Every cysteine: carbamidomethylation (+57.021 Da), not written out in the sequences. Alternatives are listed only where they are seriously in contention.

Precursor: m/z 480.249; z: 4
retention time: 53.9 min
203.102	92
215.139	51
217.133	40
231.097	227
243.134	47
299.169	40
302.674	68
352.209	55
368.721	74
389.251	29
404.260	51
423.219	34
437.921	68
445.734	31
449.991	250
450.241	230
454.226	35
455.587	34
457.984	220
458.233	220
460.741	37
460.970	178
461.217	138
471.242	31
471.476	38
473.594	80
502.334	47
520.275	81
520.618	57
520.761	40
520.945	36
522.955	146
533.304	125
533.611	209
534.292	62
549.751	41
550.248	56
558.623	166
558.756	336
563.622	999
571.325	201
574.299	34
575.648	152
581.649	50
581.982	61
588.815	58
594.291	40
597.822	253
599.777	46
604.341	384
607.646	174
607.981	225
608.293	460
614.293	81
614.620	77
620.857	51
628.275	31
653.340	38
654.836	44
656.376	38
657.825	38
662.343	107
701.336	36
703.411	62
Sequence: PFDNSSRPSQVVAETRK
Est. probability: 99%
Modifications: none; Elemental formula: C81H132N26O28; Theoretical neutral mass: 1916.9704 Da; Matched intensity: 34%; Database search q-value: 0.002; Protein: Elongation factor 2 (Eef2, P58252); Observed mass: 1916.967 Da; Termini: one end was not made by the enzyme; Residues the ladder does not order: D3-Q10, T15-K17
Annotated peaks: a2+ = 217.13, y5++ = 302.67, y6++ = 352.21, y3+ = 404.26, internal-AETR = 458.23, y4+ = 533.30, b10-H2O++ = 549.75, b10-NH3++ = 550.25, y15+++ = 558.62, b10++ = 558.76, b11-NH3++ = 599.78, y5+ = 604.34, y16+++ = 607.65, y16+++ 13C = 607.98, b11++ = 608.29, b12++ = 657.83, y6+ = 703.41

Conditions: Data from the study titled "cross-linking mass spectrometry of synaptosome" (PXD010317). Sample origin: Mus musculus. Cross-linking mass spectrometry with the MS-cleavable cross-linker DSSO was used to map protein-protein interactions and complex architecture in synaptosome and microsome fractions from mouse hippocampus and cerebellum. Each preparation was fractionated by strong cation exchange and the later, higher-charged fractions were analysed by LC-MS. Sample details: run type: fraction series; strain: C57BL/6; material: hippocampus; extract: synaptosome fraction; treatment: DSSO cross-linking; fraction: SCX fraction 18. The peptides result from digestion with trypsin. The fragmentation method was CID, and the measurements were made on LTQ Orbitrap Elite.